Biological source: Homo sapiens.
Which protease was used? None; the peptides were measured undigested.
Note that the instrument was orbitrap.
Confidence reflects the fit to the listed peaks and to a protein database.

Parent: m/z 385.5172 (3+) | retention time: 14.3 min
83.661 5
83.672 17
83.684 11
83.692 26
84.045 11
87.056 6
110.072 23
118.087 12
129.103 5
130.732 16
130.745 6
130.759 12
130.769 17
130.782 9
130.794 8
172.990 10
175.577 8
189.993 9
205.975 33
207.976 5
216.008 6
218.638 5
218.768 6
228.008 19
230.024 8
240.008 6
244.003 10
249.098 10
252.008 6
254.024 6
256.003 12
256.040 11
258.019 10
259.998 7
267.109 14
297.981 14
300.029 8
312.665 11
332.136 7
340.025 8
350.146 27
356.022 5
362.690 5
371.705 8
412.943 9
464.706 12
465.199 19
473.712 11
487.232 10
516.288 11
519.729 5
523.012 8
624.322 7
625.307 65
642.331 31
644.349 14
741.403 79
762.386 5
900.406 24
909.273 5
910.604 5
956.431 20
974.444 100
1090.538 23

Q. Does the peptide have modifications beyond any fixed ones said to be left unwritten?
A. Yes, specifically oxidation on M1.

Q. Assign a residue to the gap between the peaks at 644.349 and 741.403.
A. They sit 97.054 apart, and that matches proline (P) (residue mass 97.053).

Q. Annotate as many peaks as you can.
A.
immonium E-H2O: 84.045
immonium N: 87.056
immonium H: 110.072
y1: 118.087
b3-CH4SO: 350.146
y6-NH3++: 362.690
y4: 516.288
y5: 644.349
y6: 741.403

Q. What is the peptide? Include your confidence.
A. M[Oxidation]EHPQRQNV
How sure: firm, 98%

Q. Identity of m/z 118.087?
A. Peak m/z 118.087 -> y1: the last residue (V), charge 1+.

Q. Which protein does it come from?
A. Zyxin (ZYX, Q15942), residues 370 to 378.

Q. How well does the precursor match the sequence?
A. The deviation from the calculated m/z of 385.5172 is -0.1 ppm.

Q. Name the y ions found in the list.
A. y1, y4, y5 and y6.